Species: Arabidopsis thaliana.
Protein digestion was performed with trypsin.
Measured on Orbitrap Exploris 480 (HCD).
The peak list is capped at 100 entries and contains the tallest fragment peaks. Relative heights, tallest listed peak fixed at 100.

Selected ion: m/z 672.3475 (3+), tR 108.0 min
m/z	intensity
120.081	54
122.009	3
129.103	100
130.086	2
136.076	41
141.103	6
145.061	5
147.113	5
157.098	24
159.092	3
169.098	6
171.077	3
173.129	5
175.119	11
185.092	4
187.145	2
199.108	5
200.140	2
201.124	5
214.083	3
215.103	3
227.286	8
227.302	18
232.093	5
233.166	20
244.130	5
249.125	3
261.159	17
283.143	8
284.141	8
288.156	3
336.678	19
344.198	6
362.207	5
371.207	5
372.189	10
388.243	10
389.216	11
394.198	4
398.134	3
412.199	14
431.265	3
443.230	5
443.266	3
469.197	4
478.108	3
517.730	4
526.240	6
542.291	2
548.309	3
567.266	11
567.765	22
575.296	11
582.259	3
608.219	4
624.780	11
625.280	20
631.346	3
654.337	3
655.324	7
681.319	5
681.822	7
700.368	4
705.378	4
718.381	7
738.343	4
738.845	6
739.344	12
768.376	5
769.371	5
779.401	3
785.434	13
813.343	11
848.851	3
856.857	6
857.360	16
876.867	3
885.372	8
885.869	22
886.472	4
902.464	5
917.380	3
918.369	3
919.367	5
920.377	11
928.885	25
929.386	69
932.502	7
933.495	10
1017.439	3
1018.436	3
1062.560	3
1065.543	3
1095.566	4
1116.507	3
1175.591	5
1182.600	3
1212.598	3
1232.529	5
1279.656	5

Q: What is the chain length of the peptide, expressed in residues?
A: 17 residues.

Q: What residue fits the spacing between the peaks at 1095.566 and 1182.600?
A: Measured gap 87.034 versus residue mass 87.032: a match to serine (S).

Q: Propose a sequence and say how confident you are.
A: IFTVSTSPSYFLPWQNK - near certain, 99%

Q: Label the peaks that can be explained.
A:
mz,ion
120.081,Imm-F
129.103,y1-H2O
130.086,y1-NH3
136.076,Imm-Y
147.113,y1
159.092,Imm-W
233.166,a2
244.130,y2-NH3
261.159,b2
288.156,internal TVS
336.678,y5 2+
344.198,b3-H2O
362.207,b3
371.207,y3-H2O
372.189,y3-NH3
389.216,y3
412.199,internal PWQ
443.266,b4-H2O
526.240,internal PWQN
548.309,b5
575.296,y4
631.346,b6-H2O
655.324,y5-NH3
718.381,b7-H2O
769.371,y13-NH3 2+
785.434,y6
902.464,b9-H2O
932.502,y7
1095.566,y8
1182.600,y9
1212.598,b11-H2O
1279.656,y10

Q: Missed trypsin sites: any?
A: Missed sites: 0.